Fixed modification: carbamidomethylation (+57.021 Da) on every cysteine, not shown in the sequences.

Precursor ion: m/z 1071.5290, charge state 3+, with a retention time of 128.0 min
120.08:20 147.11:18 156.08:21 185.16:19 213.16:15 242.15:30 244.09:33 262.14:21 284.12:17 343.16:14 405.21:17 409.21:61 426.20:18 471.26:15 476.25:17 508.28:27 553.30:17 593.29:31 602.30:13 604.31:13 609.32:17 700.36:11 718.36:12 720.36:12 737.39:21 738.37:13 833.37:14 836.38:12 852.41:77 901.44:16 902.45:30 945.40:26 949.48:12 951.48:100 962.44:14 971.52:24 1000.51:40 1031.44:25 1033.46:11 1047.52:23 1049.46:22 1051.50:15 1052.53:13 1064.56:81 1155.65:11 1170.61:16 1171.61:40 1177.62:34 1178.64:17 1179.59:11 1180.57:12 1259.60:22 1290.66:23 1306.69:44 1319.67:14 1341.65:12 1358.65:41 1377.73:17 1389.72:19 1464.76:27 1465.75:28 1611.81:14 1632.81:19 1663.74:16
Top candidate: IQYAQNDESPLVNEFSAELLVDQTVFDK, confident, 99%
Modified residues: none; Formula: C143H218N34O50; Theoretical neutral mass: 3211.5561 Da; Bond coverage: 22 of 27; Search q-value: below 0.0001; Neutral mass: 3211.565 Da; Order taken from the database: I1-Q2, E8-S9, P10-L11, N13-E14, E18-L19
Identified fragments:
120.08  Imm-F
147.11  y1
185.16  internal LV-CO
213.16  internal LV
242.15  b2
244.09  internal NE
262.14  y2
343.16  internal VNE
405.21  b3
409.21  y3
476.25  b4
508.28  y4
553.30  internal PLVNE
604.31  b5
609.32  y5
700.36  internal PLVNEF
718.36  b6
720.36  y6-NH3
737.39  y6
833.37  b7
852.41  y7
945.40  b8-NH3
951.48  y8
1031.44  b9-H2O
1047.52  y9-NH3
1049.46  b9
1064.56  y9
1259.60  b11
1306.69  y11
1341.65  b12-NH3
1358.65  b12
1377.73  y12
1464.76  y13
1465.75  y13 isotope
1611.81  y14

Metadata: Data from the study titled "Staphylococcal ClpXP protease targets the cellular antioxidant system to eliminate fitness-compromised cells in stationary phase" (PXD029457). The sample under study is from Staphylococcus aureus. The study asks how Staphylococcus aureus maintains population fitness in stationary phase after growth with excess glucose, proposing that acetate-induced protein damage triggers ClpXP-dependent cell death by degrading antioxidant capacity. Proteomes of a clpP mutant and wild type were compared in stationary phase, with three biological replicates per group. The protein sample was treated with trypsin for digestion. Acquisition instrument: Orbitrap Fusion Lumos.